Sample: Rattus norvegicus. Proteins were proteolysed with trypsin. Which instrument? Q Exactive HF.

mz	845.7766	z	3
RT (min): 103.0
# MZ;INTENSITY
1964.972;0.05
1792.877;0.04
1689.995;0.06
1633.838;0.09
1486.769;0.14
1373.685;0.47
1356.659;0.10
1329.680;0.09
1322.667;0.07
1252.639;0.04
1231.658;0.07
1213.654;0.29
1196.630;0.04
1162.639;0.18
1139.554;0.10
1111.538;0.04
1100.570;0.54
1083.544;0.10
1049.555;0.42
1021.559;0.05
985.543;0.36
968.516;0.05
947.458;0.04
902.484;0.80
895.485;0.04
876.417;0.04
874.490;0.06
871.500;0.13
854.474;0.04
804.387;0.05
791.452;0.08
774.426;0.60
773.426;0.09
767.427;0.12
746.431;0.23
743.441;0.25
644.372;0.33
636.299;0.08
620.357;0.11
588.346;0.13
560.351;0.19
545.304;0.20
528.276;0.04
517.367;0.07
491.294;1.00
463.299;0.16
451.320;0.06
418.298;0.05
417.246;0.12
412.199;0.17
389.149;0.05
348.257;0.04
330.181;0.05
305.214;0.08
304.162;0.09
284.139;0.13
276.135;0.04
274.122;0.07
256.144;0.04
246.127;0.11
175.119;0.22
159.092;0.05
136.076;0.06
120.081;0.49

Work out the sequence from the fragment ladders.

For the precursor at m/z 845.7766 in charge state 3+, the neutral mass is 2534.308 Da.

Take water plus a proton (19.018) as the start and read the y series from the C-terminus:
y1 175.119: +156.101 = R
y2 304.162: +129.043 = E
y3 417.246: +113.084 = L/I
y4 545.304: +128.058 = Q
y5 644.372: +99.068 = V
y6 743.441: +99.069 = V
y7 871.500: +128.059 = Q
y8 985.543: +114.043 = N
y9 1100.570: +115.027 = D
y10 1213.654: +113.084 = L/I
y11 1373.685: +160.031 = C(+57.02)
y12 1486.769: +113.084 = L/I
y13 1633.838: +147.069 = F
Beyond the last y ion, up to the whole peptide (MH+): 901.48 = a gap (residues unknown)

The b series goes from the N-terminus, and its starting value is a proton (1.007):
b1 491.294: +490.287 = W with the terminal +304.21
b2 588.346: +97.052 = P
b3 774.426: +186.080 = W
b4 902.484: +128.058 = Q
b5 1049.555: +147.071 = F
b6 1162.639: +113.084 = L/I
b7 1322.667: +160.028 = C(+57.02)
b? 1792.877: +470.210 = a gap (residues unknown)

The assignment is [+304.2071]-WPWQFLC[+57.0215]IDNQVVQLER, and calculation gives its mass as 2534.306 Da. Telling L from I takes more than these masses.

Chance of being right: 99%
Fragment assignments:
  175.12 y1
  304.16 y2
  417.25 y3
  545.30 y4
  644.37 y5
  743.44 y6
  871.50 y7
  985.54 y8
  1100.57 y9
  1213.65 y10
  1373.69 y11
  1486.77 y12
  1633.84 y13
  491.29 b1
  588.35 b2
  774.43 b3
  902.48 b4
  1049.56 b5
  1162.64 b6
  1322.67 b7
  1792.88 b11
  528.28 y4-NH3
  854.47 y7-NH3
  968.52 y8-NH3
  1083.54 y9-NH3
  1196.63 y10-NH3
  1356.66 y11-NH3
  463.30 a1
  560.35 a2
  746.43 a3
  874.49 a4
  1021.56 a5
  246.13 int(LC[+57.0215]-CO)
  256.14 int(PW-CO)
  274.12 int(LC[+57.0215])
  276.14 int(QF)
  284.14 int(PW)
  389.15 int(C[+57.0215]ID)
  412.20 int(PWQ)
  120.08 imm F
  159.09 imm W
  305.21 tag ion